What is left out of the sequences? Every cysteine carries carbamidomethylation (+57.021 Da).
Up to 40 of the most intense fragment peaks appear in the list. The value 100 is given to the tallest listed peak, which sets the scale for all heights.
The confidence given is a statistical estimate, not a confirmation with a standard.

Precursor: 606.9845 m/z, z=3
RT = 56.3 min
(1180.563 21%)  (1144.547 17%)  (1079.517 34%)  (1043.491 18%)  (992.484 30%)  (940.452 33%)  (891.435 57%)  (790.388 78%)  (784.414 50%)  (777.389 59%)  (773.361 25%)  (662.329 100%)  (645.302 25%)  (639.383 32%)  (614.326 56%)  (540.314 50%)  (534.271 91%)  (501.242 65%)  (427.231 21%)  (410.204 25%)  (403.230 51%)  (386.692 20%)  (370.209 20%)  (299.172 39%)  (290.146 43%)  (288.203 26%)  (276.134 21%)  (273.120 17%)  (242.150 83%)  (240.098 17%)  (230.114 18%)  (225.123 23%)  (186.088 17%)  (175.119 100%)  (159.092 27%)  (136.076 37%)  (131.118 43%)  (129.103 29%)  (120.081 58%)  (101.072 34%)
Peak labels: 662.33 [y5], 175.12 [y1], 534.27 [y4], 242.15 [b2], 790.39 [y6], 891.44 [y7], 403.23 [y3], 540.31 [b5], 290.15 [y2], 299.17 [internal-QGI], 1079.52 [y9], 101.07 [Imm-Q], 639.38 [b6], 992.48 [y8], 410.20 [b4-17], 773.36 [y6-17], 645.30 [y5-17], 225.12 [b2-17], 427.23 [b4], 1180.56 [y10], 370.21 [b3], 386.69 [y6-18^2], 230.11 [internal-TQ], 186.09 [internal-QG], 273.12 [y2-17]
Peptide call: LQQGIVTSTTQQMIDR [near certain]
Chemical formula: C75H131N23O27S
Calculated mass: 1817.9305 Da
Precursor error: +0.6 ppm
Explained intensity: 65%
Source protein: F-actin-uncapping protein LRRC16A (CARMIL1, Q5VZK9)

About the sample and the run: Sample from Homo sapiens. The sample: material: kidney tissue; method: LC-MS/MS, Q Exactive HF. The digesting enzyme was trypsin. Dissociation method: HCD.